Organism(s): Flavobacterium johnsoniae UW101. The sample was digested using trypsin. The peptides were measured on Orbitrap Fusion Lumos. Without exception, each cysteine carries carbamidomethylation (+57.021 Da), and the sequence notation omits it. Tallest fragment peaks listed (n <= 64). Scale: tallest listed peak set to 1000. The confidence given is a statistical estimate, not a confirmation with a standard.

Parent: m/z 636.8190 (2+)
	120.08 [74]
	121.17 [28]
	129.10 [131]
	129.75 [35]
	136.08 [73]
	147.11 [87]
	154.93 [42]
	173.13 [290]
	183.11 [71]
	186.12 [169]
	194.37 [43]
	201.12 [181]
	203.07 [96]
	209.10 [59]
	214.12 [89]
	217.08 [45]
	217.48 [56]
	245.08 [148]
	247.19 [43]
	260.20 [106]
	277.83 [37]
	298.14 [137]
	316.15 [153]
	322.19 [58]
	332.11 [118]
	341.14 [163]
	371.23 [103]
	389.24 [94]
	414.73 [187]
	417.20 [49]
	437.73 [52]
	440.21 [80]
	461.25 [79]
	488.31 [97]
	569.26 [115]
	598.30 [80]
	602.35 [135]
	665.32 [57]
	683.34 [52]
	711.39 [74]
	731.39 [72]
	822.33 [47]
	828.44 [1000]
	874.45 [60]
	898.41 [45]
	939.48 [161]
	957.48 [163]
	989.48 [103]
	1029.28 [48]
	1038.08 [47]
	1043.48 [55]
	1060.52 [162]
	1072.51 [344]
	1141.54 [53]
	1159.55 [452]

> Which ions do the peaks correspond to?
{"147.11": "y1", "260.20": "y2", "389.24": "y3", "488.31": "y4", "602.35": "y5", "731.39": "y6", "828.44": "y7", "414.73": "y7++", "957.48": "y8", "1072.51": "y9", "1159.55": "y10", "201.12": "b2", "316.15": "b3", "129.10": "y1-H2O", "371.23": "y3-H2O", "939.48": "y8-H2O", "1141.54": "y10-H2O", "183.11": "b2-H2O", "298.14": "b3-H2O", "173.13": "a2", "186.12": "internal NV-CO", "203.07": "internal SD", "214.12": "internal NV", "217.08": "internal DE-CO", "245.08": "internal DE", "332.11": "internal SDE", "341.14": "internal PEN", "440.21": "internal PENV", "569.26": "internal PENVE"}

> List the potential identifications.
ISDEPENVELK
Assignment confidence: high, 99%
Competing matches: none

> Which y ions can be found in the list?
y1, y2, y3, y4, y5, y6, y7, y8, y9 and y10.